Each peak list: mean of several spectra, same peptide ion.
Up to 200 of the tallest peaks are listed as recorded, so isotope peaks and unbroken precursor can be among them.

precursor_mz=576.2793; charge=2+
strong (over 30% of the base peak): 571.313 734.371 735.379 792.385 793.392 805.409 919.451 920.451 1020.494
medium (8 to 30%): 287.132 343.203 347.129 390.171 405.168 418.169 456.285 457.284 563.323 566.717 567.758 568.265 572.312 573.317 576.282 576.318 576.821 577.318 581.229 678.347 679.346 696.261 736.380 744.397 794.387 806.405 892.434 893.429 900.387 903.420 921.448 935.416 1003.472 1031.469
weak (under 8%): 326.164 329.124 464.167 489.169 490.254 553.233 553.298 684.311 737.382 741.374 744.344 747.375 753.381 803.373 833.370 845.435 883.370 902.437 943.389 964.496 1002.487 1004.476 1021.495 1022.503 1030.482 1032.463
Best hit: MTNAYDLPAR (confidence 0.99)
Theoretical neutral mass: 1150.5441 Da | Matched intensity: 67%
Fragment assignments: 343.203 = y3, 456.285 = y4, 571.313 = y5, 734.371 = y6, 805.409 = y7, 919.451 = y8, 1020.494 = y9, 347.129 = b3, 418.169 = b4, 581.229 = b5, 696.261 = b6, 553.298 = y5-H2O, 1002.487 = y9-H2O, 1003.472 = y9-NH3, 329.124 = b3-H2O, 390.171 = a4, 553.233 = a5, 567.758 = p-NH3²⁺, 287.132 = internal TNA, 326.164 = internal DLP, 464.167 = internal NAYD, 457.284 = y4+i, 568.265 = p-NH3²⁺+i, 572.312 = y5+i, 573.317 = y5+2i, 735.379 = y6+i, 736.380 = y6+2i, 737.382 = y6+3i, 806.405 = y7+i, 920.451 = y8+i, 921.448 = y8+2i, 1004.476 = y9-NH3+i, 1021.495 = y9+i, 1022.503 = y9+2i

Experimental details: Organism: Zea mays. Note that fragmentation was by CID.